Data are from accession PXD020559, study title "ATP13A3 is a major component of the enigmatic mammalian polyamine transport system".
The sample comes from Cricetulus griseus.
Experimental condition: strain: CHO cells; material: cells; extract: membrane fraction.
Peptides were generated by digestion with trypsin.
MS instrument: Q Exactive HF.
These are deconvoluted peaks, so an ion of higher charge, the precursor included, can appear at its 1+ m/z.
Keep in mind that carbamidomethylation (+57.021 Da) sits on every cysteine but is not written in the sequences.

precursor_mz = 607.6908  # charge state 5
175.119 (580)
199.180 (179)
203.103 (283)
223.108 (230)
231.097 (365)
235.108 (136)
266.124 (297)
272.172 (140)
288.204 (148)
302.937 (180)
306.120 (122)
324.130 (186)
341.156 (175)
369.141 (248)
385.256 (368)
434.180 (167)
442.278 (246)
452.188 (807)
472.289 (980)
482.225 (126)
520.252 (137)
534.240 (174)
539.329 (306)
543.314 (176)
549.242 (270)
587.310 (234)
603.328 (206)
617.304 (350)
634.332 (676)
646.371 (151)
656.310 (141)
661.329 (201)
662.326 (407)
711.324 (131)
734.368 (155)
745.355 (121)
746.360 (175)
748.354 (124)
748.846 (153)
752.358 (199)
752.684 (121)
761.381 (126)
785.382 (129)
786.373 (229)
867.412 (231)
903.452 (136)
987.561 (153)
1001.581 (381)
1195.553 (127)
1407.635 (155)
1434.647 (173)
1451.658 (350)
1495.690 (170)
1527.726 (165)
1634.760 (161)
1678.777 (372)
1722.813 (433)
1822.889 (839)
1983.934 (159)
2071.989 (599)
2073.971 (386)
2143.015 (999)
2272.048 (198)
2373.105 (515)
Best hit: ADHQPLTEASYVNLPTIALCNTDSPLR, carrying a calcium ion in place of two protons (+37.947 Da) at an undetermined site
Match probability: 90%
Fragment ions: 175.119 y1 | 203.103 TE-CO internal | 231.097 TE internal | 266.124 HQ internal | 288.204 y2 | 306.120 b3-H2O | 324.130 b3 | 385.256 y3 | 434.180 b4-H2O | 452.188 b4 | 472.289 y4 | 482.225 b9²⁺ | 549.242 b5 | 634.332 a6 | 662.326 b6 | 748.354 y13²⁺ | 1495.690 y13 | 1722.813 y15 | 2071.989 y18 | 2143.015 y19 | 2272.048 y20 | 2373.105 y21